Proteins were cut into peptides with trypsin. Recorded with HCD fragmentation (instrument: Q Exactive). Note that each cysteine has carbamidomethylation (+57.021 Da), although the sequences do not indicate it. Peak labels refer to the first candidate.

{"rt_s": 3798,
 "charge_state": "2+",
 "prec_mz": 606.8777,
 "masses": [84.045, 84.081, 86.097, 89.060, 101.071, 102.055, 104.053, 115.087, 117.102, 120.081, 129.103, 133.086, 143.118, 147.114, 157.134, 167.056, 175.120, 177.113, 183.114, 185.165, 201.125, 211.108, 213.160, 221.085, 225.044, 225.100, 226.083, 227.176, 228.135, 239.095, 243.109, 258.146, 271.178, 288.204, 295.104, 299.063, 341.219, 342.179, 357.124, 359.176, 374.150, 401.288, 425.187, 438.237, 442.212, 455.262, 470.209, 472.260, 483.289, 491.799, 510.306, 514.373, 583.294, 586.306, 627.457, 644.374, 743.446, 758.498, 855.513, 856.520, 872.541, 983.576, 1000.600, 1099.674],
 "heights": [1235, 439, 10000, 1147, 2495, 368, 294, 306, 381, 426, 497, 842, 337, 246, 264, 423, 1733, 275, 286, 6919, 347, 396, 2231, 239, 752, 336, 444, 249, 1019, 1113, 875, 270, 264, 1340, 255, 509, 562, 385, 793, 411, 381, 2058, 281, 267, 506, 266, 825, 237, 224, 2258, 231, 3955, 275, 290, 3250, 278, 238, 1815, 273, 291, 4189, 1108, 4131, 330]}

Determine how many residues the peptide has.
Peptide length = 10 residues.

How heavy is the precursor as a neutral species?
It comes to 1211.741 Da, via (m/z − 1.00728) × 2.

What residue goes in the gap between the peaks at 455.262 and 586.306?
Measured gap 131.044 versus residue mass 131.040: a match to methionine (M).

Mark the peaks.
| m/z | ion |
|---|---|
| 84.05 | immonium Q-NH3 |
| 86.10 | immonium L/I |
| 101.07 | immonium Q |
| 104.05 | immonium M |
| 175.12 | y(1) |
| 185.17 | a(2) |
| 213.16 | b(2) |
| 227.18 | internal IL |
| 228.14 | internal VQ |
| 243.11 | internal QN |
| 271.18 | y(2)-NH3 |
| 288.20 | y(2) |
| 341.22 | b(3) |
| 342.18 | internal VQN |
| 359.18 | internal NMI |
| 374.15 | internal QNM |
| 401.29 | y(3) |
| 438.24 | b(4)-NH3 |
| 455.26 | b(4) |
| 472.26 | internal NMIL |
| 514.37 | y(4) |
| 586.31 | b(5) |
| 627.46 | y(5) |
| 758.50 | y(6) |
| 855.51 | y(7)-NH3 |
| 856.52 | y(7)-NH3 iso1 |
| 872.54 | y(7) |
| 983.58 | y(8)-NH3 |
| 1000.60 | y(8) |
| 1099.67 | y(9) |

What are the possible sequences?
* IVQNMILLLR 0.99

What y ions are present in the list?
y1, y2, y3, y4, y5, y6, y7, y8 and y9.